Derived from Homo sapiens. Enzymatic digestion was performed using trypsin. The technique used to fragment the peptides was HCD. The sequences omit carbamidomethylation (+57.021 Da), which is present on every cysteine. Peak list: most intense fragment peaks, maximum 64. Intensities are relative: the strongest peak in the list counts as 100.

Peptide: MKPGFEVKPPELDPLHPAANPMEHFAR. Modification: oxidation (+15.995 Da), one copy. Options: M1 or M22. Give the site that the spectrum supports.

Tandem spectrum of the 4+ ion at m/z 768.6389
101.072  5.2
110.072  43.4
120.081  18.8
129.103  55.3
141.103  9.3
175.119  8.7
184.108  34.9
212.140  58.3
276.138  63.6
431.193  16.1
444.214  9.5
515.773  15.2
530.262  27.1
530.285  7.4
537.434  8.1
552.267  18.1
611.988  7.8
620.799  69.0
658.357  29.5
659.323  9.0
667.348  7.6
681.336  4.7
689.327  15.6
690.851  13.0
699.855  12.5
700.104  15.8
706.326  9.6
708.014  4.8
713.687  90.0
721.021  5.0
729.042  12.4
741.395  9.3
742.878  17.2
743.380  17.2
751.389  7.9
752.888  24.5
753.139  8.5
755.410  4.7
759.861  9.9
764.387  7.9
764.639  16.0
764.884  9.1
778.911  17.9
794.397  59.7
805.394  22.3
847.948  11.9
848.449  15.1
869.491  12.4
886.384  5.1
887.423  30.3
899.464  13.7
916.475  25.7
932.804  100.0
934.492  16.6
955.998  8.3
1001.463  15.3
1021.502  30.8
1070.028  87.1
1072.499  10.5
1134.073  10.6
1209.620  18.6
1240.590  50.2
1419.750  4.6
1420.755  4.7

The answer is M1, corresponding to M(ox)KPGFEVKPPELDPLHPAANPMEHFAR. M1 accounts for y19(3+) at 713.687, y25(3+) at 932.804 and y19(2+) at 1070.028, which M22 cannot do.

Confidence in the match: 99%
What each peak is: 932.804 y25(3+), 713.687 y19(3+), 1070.028 y19(2+), 620.799 y11(2+), 276.138 b2, 794.397 y14(2+), 212.140 b2-CH4SO, 1240.590 y11, 110.072 imm(H), 1021.502 y18(2+), 887.423 y7, 658.357 PGFEVK internal, 530.262 PGFEV internal, 916.475 b16(2+), 805.394 b7, 120.081 imm(F), 552.267 PPELD internal, 743.380 b13(2+) 13C, 742.878 b13(2+), 431.193 PGFE internal, 764.639 precursor-NH3(4+) 13C, 700.104 y25(4+) 13C, 689.327 y12(2+), 1001.463 y8, 515.773 b9(2+), 848.449 b15(2+) 13C, 699.855 y25(4+), 729.042 b20(3+), 869.491 b8-CH4SO, 847.948 b15(2+), 1134.073 y20(2+), 1072.499 y9, 706.326 b6, 444.214 y7(2+), 741.395 b7-CH4SO, 764.884 precursor-NH3(4+) 13C2, 659.323 y5, 175.119 y1, 955.998 b17-H2O(2+), 764.387 precursor-NH3(4+), 667.348 b18(3+), 530.285 y4, 681.336 y18(3+), 1420.755 b13-CH4SO